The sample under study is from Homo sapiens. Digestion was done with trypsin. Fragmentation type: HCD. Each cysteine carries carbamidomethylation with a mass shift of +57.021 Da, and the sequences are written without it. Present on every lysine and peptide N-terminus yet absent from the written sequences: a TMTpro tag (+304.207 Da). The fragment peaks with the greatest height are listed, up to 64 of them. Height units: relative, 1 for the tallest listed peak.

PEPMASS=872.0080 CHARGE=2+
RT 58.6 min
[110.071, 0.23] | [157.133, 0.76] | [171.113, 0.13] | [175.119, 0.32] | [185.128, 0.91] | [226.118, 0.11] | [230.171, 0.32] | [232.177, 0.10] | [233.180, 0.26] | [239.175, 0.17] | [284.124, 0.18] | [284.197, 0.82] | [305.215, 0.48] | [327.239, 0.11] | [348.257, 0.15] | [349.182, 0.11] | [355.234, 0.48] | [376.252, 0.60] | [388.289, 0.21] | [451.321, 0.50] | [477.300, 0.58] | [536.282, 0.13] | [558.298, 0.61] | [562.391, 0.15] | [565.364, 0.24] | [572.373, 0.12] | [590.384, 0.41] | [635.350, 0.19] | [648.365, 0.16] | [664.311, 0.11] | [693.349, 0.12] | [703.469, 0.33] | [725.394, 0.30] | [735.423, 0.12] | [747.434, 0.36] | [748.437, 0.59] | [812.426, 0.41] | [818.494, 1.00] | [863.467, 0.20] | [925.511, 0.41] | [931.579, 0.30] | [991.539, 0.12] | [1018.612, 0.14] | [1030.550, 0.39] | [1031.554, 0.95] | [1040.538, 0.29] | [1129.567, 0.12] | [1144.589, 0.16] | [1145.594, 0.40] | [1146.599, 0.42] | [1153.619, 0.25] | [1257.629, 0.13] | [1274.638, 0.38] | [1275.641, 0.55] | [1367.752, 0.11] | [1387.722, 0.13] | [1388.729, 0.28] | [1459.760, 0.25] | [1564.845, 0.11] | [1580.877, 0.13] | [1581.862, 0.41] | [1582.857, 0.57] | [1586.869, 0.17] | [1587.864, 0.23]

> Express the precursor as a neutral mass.
1742.001 Da, which is the difference m/z − 1.00728 multiplied by 2.

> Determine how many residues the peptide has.
10 amino acid residues.

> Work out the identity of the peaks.
y1 = 451.32; y2 = 565.36; y3 = 725.39; y4 = 812.43; y5 = 925.51; y6 = 1040.54; y7 = 1153.62; y9 = 1367.75; b1 = 376.25; b2 = 477.30; b3 = 590.38; b4 = 703.47; b5 = 818.49; b6 = 931.58; b7 = 1018.61; b3-H2O = 572.37; a1 = 348.26; a3 = 562.39; intact tag = 305.22

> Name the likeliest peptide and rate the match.
ATILDLSCNK
Confidence: highly likely

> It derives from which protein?
Leucine-rich repeat-containing protein 59 (LRRC59, Q96AG4), residues 41 to 50.

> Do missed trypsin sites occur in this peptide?
Zero missed sites.